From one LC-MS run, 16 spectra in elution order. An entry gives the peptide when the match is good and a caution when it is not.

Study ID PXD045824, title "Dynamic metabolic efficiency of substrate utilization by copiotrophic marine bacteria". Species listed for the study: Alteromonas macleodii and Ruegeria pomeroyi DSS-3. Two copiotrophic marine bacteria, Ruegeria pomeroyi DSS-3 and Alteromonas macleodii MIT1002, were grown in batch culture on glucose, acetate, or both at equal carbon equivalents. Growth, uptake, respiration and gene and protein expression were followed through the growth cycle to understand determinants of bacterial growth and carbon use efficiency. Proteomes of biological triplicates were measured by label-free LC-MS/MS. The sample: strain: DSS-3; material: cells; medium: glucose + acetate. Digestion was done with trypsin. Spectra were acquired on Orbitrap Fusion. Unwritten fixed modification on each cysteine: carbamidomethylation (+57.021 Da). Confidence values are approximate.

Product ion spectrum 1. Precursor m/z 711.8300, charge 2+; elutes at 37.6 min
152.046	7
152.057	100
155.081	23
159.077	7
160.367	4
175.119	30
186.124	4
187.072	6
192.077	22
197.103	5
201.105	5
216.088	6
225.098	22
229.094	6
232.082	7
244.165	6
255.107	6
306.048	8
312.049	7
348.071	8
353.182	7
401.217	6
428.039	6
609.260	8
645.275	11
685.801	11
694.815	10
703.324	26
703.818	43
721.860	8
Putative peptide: DAIYGDVGEEAQR (long shot, 30%) / other (likely, 70%)
Annotated peaks:
* 175.12 = y(1)
* 703.32 = precursor-NH3++
* 159.08 = a(2)
* 187.07 = b(2)

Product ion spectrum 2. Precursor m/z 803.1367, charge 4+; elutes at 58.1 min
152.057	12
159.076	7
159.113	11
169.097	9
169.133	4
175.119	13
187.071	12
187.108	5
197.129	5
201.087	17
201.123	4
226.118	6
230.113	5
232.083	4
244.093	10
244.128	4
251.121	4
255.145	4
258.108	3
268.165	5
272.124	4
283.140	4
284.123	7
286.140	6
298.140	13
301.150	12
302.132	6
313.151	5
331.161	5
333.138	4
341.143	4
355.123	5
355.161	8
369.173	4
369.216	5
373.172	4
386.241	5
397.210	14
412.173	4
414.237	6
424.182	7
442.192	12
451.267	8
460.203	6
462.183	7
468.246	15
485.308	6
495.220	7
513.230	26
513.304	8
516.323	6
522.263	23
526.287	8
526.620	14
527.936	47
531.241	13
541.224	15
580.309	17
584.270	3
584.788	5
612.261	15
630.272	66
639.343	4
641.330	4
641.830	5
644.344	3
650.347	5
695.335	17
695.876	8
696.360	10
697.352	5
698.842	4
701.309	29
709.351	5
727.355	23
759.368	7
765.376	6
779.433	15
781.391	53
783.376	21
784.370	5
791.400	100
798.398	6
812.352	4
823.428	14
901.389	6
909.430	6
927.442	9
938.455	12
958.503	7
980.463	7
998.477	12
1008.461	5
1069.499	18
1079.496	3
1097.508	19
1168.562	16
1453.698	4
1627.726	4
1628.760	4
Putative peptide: no reliable match

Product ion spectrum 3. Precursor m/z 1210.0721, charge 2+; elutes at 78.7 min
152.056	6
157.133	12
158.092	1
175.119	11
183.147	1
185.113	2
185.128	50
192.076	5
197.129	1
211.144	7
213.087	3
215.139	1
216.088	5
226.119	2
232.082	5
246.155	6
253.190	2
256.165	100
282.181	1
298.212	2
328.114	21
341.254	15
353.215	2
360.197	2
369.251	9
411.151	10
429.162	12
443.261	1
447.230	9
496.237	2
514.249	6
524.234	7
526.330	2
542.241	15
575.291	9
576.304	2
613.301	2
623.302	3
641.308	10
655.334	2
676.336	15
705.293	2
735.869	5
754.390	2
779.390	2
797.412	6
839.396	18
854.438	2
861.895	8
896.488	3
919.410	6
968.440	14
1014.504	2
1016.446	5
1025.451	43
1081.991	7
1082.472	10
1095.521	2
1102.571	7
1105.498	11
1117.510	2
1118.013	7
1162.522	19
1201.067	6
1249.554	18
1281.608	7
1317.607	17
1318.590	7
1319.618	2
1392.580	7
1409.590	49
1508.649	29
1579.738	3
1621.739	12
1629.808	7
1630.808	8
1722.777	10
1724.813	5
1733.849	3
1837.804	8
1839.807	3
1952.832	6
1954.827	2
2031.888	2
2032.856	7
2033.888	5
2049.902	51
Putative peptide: LAALPDDTLVCSGHEYTQSNAR picked at isotope +1 (very likely, 90%)
Theoretical neutral mass: 2417.1281 Da | Explained intensity: 80% | Order not fixed by the main ion series: L1-A2
Annotated peaks:
* 256.17 = b(3)
* 2049.90 = y(18)
* 185.13 = b(2)
* 1409.59 = y(12)
* 1025.45 = y(18)++
* 1508.65 = y(13)
* 328.11 = int. PDD
* 1162.52 = y(10)
* 1249.55 = y(11)
* 839.40 = y(7)
* 676.34 = y(6)
* 542.24 = int. PDDTL
* 341.25 = a(4)
* 968.44 = y(8)
* 1621.74 = y(14)
* 157.13 = a(2)
* 429.16 = int. PDDT
* 175.12 = y(1)
* 1105.50 = y(9)
* 641.31 = int. PDDTLV
* 1722.78 = y(15)
* 575.29 = y(5)
* 447.23 = y(4)
* 369.25 = b(4)
* 861.90 = y(15)++
* 1837.80 = y(16)
* 211.14 = int. LP
* 1118.01 = y(20)++ isotope
* 2032.86 = y(18)-NH3
* 1081.99 = y(19)++
* 919.41 = y(16)++
* 797.41 = b(8)
* 246.16 = y(2)
* 1201.07 = precursor-NH3++
* 1952.83 = y(17)
* 1016.45 = y(18)-H2O++
* 1579.74 = b(15)
* 213.09 = int. PD
* 360.20 = y(3)
* 779.39 = b(8)-H2O
* 2031.89 = y(18)-H2O
* 1117.51 = y(20)++
* 705.29 = y(12)++
* 353.22 = int. AALP
* 282.18 = int. ALP
* 197.13 = int. TL-H2O
* 215.14 = int. TL
* 158.09 = y(1)-NH3
* 183.15 = int. LP-CO

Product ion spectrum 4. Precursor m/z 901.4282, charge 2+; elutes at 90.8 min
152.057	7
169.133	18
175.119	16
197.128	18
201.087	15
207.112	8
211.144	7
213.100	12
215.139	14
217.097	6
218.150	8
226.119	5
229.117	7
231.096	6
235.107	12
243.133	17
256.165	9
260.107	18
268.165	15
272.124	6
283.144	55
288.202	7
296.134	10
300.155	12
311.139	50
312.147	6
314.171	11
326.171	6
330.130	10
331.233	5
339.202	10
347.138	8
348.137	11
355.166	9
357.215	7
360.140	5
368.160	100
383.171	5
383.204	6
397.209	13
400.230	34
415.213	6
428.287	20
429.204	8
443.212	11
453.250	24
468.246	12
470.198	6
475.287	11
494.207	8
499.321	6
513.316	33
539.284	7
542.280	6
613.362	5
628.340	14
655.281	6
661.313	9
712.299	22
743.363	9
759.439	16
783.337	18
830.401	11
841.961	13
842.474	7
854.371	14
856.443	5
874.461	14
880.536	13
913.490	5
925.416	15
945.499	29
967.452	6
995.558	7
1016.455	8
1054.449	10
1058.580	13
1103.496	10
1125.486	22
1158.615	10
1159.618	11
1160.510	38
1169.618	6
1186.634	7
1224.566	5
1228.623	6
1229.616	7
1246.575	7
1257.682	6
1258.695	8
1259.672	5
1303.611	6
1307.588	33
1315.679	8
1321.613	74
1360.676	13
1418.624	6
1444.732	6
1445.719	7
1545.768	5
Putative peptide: no reliable match
Several fragments fit a peptide of similar m/z: FSMQFGSDASDDLPQR, charge 2, m/z 900.90; its peaks: y(1) 175.12, b(2) 235.11, y(3) 400.23, b(4) 494.21, y(4) 513.32, y(5) 628.34, y(6) 743.36, y(7) 830.40, y(10) 1103.50, y(12) 1307.59

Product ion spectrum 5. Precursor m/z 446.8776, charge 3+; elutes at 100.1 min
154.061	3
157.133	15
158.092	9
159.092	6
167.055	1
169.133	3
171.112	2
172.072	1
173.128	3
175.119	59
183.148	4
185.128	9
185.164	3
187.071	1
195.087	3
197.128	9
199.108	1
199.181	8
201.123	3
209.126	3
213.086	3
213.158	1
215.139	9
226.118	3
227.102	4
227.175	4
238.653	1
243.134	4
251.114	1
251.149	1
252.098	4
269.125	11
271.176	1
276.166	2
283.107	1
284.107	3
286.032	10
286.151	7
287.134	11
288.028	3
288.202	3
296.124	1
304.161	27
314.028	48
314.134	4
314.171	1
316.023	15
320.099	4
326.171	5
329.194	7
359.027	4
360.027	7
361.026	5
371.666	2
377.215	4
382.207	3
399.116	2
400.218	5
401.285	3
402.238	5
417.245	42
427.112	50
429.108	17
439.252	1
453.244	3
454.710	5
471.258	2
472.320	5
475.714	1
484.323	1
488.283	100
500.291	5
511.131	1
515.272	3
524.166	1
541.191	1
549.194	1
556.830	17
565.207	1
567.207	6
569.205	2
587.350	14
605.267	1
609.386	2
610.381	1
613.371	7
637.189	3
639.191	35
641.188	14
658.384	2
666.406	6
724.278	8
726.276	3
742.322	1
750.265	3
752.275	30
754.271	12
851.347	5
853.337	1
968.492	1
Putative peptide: no reliable match

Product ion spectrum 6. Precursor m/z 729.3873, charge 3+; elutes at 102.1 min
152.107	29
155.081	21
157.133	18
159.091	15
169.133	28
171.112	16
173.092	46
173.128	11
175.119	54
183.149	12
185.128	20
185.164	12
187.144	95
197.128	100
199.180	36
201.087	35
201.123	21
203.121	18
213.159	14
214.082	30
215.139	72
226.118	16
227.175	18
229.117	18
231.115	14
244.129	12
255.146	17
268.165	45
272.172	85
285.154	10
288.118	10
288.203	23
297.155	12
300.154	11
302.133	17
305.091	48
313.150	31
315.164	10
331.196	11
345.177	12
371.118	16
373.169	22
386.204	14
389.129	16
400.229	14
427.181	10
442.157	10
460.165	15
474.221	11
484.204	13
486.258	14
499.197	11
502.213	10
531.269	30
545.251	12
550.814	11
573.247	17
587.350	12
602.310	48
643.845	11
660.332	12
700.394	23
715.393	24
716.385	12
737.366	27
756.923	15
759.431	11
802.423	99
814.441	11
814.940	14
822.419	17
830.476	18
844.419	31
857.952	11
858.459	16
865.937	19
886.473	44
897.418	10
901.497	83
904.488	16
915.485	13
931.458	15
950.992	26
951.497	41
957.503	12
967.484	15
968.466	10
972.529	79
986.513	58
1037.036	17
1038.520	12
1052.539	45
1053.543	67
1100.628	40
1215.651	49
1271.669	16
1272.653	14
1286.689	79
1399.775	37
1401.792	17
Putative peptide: LTAEGSDIIADKAVSLAMQPR (very likely, 90%)
Theoretical neutral mass: 2185.1413 Da | Explained intensity: 66% | Order not fixed by the main ion series: none
Annotated peaks:
* 197.13 = b(2)-H2O
* 802.42 = y(7)
* 187.14 = a(2)
* 272.17 = y(2)
* 901.50 = y(8)
* 972.53 = y(9)
* 1286.69 = y(12)
* 215.14 = b(2)
* 986.51 = y(19)++
* 175.12 = y(1)
* 1215.65 = y(11)
* 602.31 = y(5)
* 173.09 = int. TA
* 268.17 = b(3)-H2O
* 886.47 = y(17)++
* 951.50 = y(18)++ isotope
* 1100.63 = y(10)
* 1399.78 = y(13)
* 199.18 = int. II-CO
* 201.09 = int. AE
* 531.27 = y(4)
* 950.99 = y(18)++
* 715.39 = y(6)
* 700.39 = y(13)++
* 373.17 = int. GSDI
* 201.12 = int. SL
* 155.08 = int. TA-H2O
* 185.13 = int. IA
* 227.18 = int. II
* 157.13 = int. IA-CO
* 229.12 = int. DI
* 255.15 = y(2)-NH3
* 302.13 = int. TAE
* 1037.04 = y(20)++
* 171.11 = int. AV
* 226.12 = int. QP
* 389.13 = int. EGSD
* 858.46 = y(16)++ isotope
* 756.92 = y(14)++
* 400.23 = y(3)
* 814.94 = y(15)++ isotope
* 386.20 = int. ADKA
* 244.13 = int. DK
* 643.85 = y(12)++
* 173.13 = int. SL-CO
* 857.95 = y(16)++
* 550.81 = y(10)++
* 814.44 = y(15)++
* 300.15 = int. IAD
* 315.16 = int. ADK

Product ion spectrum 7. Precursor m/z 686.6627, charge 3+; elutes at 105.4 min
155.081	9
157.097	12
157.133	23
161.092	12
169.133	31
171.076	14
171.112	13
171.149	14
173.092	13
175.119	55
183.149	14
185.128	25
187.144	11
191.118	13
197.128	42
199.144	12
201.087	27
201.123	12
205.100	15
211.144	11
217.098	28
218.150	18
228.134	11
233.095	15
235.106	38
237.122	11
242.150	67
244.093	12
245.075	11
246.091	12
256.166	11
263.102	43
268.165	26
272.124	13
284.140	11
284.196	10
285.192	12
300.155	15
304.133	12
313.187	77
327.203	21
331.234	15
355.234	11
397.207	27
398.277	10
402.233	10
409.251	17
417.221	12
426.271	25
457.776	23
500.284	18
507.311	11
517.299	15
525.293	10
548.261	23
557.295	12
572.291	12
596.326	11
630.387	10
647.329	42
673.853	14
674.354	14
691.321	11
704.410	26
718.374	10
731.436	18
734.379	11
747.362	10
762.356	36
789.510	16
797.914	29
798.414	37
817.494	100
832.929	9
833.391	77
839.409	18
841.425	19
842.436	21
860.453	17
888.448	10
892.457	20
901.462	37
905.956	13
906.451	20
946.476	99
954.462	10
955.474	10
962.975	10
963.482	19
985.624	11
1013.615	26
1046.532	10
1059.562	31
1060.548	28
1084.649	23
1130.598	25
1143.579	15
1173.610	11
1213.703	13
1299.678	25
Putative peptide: no reliable match

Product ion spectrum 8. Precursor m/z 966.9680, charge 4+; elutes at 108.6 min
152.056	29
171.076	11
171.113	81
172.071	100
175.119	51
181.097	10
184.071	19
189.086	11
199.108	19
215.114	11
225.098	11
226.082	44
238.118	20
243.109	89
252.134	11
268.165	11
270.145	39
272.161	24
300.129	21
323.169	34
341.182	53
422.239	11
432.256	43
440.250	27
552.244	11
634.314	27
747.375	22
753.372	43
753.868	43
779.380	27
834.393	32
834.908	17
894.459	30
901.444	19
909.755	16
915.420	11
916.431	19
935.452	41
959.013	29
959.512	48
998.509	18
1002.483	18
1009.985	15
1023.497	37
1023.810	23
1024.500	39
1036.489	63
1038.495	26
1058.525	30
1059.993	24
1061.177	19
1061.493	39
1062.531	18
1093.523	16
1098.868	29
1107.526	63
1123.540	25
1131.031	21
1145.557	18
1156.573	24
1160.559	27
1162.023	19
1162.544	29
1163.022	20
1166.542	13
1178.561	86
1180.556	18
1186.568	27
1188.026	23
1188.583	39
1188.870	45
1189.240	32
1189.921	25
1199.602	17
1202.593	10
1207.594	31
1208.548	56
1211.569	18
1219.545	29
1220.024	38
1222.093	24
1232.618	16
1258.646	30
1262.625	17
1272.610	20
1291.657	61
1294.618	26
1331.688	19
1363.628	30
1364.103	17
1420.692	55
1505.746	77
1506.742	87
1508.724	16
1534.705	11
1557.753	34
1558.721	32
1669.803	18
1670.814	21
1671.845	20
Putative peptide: not identified

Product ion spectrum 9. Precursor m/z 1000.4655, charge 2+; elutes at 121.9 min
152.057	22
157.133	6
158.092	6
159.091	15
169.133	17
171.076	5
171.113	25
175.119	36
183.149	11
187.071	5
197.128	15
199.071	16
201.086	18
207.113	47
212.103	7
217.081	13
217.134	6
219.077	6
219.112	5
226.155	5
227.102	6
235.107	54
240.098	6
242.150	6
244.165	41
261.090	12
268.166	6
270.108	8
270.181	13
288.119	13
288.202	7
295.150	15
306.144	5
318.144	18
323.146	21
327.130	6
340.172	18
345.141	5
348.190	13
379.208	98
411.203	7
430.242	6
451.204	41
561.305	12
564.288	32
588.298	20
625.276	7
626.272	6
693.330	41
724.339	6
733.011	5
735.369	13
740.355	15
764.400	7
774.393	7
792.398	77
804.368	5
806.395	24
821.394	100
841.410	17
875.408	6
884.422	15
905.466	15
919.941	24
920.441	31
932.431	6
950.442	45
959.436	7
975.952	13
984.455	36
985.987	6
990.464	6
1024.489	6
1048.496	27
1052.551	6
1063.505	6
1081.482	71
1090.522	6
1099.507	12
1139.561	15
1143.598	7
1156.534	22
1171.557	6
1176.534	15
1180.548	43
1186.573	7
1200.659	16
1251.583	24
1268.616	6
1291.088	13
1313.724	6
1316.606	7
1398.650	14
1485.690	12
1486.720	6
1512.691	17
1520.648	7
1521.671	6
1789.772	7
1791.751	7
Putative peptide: none found

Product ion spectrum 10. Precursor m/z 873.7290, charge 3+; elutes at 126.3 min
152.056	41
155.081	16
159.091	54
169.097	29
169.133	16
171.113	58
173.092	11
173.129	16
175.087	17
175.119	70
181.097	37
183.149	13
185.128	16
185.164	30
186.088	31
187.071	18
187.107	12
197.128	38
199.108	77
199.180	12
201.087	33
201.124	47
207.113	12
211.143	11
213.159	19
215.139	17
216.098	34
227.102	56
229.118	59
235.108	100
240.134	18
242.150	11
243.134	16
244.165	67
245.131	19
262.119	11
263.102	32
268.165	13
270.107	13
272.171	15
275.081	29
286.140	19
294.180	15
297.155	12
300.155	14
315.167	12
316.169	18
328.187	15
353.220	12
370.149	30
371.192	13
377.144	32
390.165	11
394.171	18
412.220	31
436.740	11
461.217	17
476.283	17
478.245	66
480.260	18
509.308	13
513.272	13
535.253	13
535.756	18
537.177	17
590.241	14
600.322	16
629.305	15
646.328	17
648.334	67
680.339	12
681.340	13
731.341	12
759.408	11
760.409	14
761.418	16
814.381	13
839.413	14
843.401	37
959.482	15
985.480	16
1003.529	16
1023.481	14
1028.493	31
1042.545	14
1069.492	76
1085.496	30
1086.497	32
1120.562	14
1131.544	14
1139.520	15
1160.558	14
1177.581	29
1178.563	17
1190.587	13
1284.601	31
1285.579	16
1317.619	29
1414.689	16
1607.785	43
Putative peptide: no peptide assigned

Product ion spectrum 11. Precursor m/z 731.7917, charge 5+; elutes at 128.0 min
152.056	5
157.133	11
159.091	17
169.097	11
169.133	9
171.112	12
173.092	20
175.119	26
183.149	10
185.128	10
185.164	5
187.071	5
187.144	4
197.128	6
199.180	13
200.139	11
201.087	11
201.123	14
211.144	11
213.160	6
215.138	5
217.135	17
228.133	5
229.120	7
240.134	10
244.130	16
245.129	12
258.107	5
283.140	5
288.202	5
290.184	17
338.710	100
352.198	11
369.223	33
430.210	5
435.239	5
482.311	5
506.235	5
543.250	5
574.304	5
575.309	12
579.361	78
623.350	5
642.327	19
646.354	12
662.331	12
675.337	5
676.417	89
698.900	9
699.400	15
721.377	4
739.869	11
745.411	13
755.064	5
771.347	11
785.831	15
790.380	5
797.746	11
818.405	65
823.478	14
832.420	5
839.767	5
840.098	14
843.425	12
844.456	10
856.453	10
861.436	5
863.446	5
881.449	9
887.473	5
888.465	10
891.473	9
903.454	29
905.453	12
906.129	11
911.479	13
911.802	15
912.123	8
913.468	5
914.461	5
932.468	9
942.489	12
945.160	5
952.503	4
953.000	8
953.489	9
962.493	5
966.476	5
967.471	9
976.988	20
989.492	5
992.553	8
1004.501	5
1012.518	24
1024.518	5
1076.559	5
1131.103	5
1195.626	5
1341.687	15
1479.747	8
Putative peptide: unassigned

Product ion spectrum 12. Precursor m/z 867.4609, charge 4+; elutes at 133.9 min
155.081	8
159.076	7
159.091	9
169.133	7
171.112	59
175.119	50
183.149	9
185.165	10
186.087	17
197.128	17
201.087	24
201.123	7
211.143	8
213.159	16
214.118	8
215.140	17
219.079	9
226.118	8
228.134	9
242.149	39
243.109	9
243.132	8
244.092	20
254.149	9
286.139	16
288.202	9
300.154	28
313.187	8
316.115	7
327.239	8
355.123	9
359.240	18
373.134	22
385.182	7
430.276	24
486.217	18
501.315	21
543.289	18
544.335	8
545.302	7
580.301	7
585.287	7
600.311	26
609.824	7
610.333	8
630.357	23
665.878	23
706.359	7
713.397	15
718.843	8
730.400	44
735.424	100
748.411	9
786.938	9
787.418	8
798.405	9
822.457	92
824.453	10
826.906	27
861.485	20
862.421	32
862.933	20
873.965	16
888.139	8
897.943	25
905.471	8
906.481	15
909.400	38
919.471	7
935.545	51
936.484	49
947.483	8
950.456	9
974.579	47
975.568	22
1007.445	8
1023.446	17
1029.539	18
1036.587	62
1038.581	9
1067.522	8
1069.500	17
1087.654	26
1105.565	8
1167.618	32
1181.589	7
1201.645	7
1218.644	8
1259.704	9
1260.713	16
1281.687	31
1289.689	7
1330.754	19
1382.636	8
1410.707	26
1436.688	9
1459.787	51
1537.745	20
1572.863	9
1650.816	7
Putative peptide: unassigned
Several fragments fit a peptide of similar m/z: AVALGAQHILLGDAEIVAAGGQENMTLSPHAAALR, charge 4, m/z 867.21; its peaks: b(2) 171.11, y(1) 175.12, b(3) 242.15, y(2) 288.20, y(3) 359.24, y(4) 430.28, y(5) 501.32, y(7) 735.42, b(8) 748.41, y(8) 822.46, y(9) 935.55, b(10) 974.58, y(10) 1036.59, b(13) 1259.70, b(14) 1330.75, y(13) 1410.71, b(15) 1459.79

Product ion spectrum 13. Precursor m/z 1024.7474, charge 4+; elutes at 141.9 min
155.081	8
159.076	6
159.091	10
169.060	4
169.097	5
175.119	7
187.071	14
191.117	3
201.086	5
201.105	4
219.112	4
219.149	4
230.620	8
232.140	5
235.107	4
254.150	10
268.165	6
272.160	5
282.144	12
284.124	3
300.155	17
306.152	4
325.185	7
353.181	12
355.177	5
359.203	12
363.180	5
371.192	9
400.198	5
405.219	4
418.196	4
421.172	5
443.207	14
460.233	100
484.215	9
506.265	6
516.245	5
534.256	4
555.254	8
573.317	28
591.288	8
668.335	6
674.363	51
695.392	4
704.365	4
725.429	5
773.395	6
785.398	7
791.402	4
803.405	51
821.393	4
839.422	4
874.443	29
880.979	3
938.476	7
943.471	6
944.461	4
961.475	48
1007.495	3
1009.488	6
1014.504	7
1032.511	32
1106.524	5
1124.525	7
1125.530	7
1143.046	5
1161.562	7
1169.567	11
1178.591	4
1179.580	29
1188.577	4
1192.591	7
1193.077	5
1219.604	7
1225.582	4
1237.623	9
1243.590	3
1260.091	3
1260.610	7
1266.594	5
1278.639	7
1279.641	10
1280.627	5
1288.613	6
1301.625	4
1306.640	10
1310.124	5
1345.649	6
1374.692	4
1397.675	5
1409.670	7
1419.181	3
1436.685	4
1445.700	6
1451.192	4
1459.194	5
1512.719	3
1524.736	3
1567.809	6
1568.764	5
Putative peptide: none found

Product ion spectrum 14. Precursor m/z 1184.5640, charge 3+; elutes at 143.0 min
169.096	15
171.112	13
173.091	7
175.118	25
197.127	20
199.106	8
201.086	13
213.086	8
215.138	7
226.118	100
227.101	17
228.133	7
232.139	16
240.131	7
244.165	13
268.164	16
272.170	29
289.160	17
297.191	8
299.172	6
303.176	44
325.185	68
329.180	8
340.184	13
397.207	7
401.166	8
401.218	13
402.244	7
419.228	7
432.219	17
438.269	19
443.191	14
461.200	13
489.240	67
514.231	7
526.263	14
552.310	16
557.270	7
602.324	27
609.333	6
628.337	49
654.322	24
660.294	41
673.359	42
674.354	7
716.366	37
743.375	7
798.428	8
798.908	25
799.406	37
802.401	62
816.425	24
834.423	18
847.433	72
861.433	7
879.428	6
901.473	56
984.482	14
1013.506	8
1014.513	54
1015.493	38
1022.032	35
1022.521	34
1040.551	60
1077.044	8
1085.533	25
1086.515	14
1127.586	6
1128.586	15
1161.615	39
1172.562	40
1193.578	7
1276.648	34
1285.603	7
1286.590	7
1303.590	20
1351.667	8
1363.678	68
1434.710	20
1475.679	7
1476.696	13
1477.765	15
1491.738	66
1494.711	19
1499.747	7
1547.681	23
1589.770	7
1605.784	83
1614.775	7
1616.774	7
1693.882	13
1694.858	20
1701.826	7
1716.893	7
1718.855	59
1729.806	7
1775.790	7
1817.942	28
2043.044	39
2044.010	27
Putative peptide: unknown
Several fragments fit a peptide of similar m/z: WTLNALVSAEEMGITSANIDEMSAGTNNPEINR, charge 3, m/z 1183.55; its peaks: y(1) 175.12, y(2) 289.16, b(3) 401.22, y(3) 402.24, y(5) 628.34, y(10) 1085.53, y(11) 1172.56, y(14) 1547.68

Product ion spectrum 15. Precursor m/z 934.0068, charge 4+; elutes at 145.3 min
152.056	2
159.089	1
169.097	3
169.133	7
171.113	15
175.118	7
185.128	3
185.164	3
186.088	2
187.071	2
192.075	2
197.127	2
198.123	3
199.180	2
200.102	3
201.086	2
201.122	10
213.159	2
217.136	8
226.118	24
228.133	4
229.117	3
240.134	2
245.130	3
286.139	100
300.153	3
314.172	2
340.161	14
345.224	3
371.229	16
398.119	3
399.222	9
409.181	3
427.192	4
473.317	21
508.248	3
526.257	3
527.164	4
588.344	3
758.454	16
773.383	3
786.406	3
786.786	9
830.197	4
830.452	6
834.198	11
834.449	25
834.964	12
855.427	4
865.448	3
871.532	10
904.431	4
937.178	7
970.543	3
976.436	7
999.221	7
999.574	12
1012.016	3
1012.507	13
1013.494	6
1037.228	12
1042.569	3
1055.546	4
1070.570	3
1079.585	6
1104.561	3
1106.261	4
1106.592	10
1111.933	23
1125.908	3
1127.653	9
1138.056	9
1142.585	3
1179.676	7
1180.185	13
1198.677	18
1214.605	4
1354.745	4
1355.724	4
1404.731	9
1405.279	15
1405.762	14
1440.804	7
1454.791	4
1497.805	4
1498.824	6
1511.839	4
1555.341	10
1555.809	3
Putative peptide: VADLPQNSVTSFDLRPAPAQLAEIAQQLGLDGLRK picked at isotope +1 (very likely, 90%)
Theoretical neutral mass: 3731.0006 Da | Explained intensity: 46% | Order not fixed by the main ion series: V1-A2, Q6-N7, S8-D13, L14-L21, E23-I24, G29-L30, G32-K35
Annotated peaks:
* 286.14 = b(3)
* 1111.93 = y(31)+++
* 473.32 = y(4)
* 1198.68 = y(11)
* 371.23 = a(4)
* 758.45 = y(7)
* 171.11 = b(2)
* 340.16 = int. PQN
* 1180.19 = y(22)++ isotope
* 871.53 = y(8)
* 786.79 = y(22)+++
* 1127.65 = y(10)
* 399.22 = b(4)
* 1179.68 = y(22)++
* 1440.80 = y(13)
* 1079.59 = y(30)+++
* 427.19 = int. PQNS
* 1497.81 = y(28)++
* 1511.84 = y(14)
* 588.34 = y(5)
* 526.26 = int. PQNSV
* 300.15 = int. ADL
* 314.17 = int. LAE
* 240.13 = int. APA

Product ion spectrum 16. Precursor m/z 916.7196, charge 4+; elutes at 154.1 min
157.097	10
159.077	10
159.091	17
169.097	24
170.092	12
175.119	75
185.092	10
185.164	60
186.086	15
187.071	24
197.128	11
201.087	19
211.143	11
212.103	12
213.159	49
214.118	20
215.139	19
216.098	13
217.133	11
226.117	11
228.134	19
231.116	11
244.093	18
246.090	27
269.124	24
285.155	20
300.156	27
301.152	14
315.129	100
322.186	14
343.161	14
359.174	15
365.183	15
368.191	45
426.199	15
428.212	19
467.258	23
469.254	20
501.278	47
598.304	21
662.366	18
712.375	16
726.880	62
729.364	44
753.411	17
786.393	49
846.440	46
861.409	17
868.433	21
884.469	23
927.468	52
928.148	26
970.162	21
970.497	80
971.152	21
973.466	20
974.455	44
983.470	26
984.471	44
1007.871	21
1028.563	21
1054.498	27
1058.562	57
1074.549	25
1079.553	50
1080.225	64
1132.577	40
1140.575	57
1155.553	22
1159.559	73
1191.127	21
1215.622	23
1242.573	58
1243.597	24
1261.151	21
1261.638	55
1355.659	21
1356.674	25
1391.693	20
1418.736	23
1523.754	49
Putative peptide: no reliable match